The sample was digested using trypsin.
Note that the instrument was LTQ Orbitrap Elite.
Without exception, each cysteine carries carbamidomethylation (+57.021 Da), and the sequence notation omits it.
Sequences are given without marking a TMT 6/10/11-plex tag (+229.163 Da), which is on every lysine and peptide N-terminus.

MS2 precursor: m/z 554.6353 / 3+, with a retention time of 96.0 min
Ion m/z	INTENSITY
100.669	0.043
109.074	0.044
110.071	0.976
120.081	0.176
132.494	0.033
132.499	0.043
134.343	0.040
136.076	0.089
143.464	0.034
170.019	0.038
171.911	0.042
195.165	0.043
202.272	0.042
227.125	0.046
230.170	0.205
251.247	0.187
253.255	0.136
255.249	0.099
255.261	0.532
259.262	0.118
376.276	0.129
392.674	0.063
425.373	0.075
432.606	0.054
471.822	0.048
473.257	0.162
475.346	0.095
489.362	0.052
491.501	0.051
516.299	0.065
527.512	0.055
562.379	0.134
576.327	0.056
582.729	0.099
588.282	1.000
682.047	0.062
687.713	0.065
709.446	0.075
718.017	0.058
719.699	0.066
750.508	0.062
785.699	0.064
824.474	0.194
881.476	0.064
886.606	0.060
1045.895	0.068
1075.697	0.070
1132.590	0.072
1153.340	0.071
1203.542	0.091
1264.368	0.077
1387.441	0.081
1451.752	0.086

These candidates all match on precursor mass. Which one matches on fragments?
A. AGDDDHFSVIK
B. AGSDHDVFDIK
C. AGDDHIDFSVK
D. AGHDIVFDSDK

C fits best. The number of matched b and y ions is 4 for A, 2 for B, 7 for C and 1 for D.

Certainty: very strong
Matched peaks: b(4) at 588.282 | Imm-H at 110.071 | intact tag at 230.170 | y(5) at 824.474 | Imm-F at 120.081 | b(3) at 473.257 | y(3) at 562.379 | y(1) at 376.276 | y(2) at 475.346 | y(4) at 709.446